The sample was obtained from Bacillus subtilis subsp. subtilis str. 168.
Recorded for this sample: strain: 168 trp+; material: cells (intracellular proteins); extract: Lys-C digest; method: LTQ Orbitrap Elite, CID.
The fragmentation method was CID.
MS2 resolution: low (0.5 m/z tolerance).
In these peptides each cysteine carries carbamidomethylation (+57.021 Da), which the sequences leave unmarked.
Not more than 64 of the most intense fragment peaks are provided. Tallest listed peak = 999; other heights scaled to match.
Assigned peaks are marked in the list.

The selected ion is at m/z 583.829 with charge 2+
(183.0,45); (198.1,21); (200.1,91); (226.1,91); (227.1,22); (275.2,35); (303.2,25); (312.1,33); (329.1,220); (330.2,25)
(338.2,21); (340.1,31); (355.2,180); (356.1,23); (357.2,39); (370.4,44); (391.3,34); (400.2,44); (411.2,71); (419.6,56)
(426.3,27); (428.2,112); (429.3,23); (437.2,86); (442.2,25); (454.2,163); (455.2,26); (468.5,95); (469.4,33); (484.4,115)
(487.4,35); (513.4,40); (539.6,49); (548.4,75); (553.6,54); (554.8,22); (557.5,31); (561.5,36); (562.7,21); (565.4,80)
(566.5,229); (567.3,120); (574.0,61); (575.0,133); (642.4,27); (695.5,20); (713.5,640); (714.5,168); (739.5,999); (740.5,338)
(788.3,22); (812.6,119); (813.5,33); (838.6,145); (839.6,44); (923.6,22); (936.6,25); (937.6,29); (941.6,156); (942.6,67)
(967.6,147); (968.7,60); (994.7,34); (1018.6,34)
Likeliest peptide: not identified